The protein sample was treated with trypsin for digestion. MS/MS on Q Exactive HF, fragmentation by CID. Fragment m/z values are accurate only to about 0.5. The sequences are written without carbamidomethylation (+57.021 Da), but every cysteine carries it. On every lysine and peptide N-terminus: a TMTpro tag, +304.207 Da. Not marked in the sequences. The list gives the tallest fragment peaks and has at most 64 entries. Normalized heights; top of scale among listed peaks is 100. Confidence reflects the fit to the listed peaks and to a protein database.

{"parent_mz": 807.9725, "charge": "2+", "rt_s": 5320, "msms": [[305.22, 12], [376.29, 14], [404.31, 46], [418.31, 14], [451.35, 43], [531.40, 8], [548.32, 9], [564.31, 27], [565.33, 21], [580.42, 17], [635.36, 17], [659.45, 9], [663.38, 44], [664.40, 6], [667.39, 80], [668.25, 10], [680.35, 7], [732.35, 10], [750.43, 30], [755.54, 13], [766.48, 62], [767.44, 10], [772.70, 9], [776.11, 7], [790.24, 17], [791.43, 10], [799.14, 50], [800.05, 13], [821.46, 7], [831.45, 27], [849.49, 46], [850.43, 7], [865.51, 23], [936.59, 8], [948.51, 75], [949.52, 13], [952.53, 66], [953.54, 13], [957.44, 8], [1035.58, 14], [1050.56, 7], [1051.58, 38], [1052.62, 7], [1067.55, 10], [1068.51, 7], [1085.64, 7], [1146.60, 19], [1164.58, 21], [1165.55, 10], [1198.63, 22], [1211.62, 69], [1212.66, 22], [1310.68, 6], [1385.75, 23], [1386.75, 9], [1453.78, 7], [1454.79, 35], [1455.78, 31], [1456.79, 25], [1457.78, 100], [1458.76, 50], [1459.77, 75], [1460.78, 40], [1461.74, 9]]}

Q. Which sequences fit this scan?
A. {"VCVSVVSEK": 0.99}

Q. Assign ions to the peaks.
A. 667.39 -> y3, 948.51 -> b6, 1211.62 -> y8, 952.53 -> y6, 766.48 -> y4, 799.14 -> precursor-H2O^2, 404.31 -> b1, 849.49 -> b5, 663.38 -> b3, 451.35 -> y1, 1051.58 -> y7, 750.43 -> b4, 564.31 -> b2, 831.45 -> b5-H2O, 865.51 -> y5, 1212.66 -> y8 iso1, 1164.58 -> b8, 1146.60 -> b8-H2O, 580.42 -> y2, 635.36 -> a3, 376.29 -> a1, 1035.58 -> b7, 953.54 -> y6 iso1, 949.52 -> b6 iso1, 668.25 -> y3 iso1, 732.35 -> b4-H2O, 767.44 -> y4 iso1, 1165.55 -> b8 iso1, 821.46 -> a5, 1052.62 -> y7 iso1, 850.43 -> b5 iso1, 664.40 -> b3 iso1

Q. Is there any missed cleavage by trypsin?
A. No, none.

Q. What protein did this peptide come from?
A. Mediator of RNA polymerase II transcription subunit 16 (MED16, Q9Y2X0), residues 244 to 252.

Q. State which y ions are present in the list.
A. y1, y2, y3, y4, y5, y6, y7 and y8.

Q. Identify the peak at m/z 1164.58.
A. m/z 1164.58: b8, the first 8 residues (VCVSVVSE), charge 1+.